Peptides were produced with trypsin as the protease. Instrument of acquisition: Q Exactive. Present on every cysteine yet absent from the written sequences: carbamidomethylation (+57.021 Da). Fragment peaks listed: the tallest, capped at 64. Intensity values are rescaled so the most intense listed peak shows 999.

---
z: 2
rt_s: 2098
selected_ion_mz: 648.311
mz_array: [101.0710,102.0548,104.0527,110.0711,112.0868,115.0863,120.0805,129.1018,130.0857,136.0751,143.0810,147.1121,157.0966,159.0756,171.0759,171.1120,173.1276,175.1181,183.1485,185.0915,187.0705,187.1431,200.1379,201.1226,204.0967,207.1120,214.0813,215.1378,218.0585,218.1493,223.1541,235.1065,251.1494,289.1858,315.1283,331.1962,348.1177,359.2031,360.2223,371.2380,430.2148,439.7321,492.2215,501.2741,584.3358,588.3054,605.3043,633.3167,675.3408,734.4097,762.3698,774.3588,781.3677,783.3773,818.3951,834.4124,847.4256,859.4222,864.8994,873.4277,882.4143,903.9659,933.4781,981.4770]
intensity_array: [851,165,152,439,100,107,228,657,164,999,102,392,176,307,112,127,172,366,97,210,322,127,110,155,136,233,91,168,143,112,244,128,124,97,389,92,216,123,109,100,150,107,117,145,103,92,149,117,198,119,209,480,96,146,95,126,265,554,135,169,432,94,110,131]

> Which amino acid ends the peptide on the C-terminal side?
Lysine, K.

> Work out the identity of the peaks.
136.08: Imm-Y
101.07: Imm-Q
129.10: y_1-H2O
882.41: y_8
147.11: y_1
315.13: b_3
187.07: b_2
159.08: a_2
102.05: Imm-E
130.09: y_1-NH3
201.12: y_2-NH3
981.48: y_9
218.15: y_2
200.14: y_2-H2O
360.22: y_4
289.19: y_3
781.37: y_7

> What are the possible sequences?
DAQVTEEYAAAK (secure, 99%)

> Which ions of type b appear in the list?
b2 and b3.

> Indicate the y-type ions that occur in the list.
y1, y2, y3, y4, y7, y8 and y9.